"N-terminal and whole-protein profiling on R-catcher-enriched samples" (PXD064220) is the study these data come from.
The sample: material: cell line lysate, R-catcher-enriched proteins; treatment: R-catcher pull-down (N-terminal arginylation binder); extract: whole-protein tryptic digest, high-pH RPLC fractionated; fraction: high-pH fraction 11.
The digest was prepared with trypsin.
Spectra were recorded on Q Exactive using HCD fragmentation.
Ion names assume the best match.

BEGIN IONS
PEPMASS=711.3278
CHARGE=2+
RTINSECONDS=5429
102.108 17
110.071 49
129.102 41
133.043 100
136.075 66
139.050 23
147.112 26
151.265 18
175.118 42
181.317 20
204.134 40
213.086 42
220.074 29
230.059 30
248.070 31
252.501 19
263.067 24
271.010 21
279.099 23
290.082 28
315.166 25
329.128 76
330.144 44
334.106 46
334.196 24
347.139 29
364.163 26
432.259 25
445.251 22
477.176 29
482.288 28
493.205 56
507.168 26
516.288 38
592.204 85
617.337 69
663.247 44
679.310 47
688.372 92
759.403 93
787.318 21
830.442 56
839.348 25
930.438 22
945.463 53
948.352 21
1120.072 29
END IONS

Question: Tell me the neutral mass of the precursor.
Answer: It is 1420.641 Da, since (m/z − 1.00728) × 2 gives that value.

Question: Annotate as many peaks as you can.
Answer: y1 +R (175.118), y4 +AAQ (445.251), y5 +A (516.288), y6 +T (617.337), y7 +A (688.372), y8 +A (759.403), y9 +A (830.442), y10 +D (945.463), b3 +(-17.03)-QFA (330.144), b4 +M(+15.99) (477.176), b5 +D (592.204), b6 +A (663.247), b8-H2O (787.318), internal AAAT (315.166), internal AM(+15.99)D (334.106)

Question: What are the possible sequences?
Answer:
  (-17.03)-QFAM(+15.99)DAAATAAAQR, probability 99%

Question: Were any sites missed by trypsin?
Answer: No.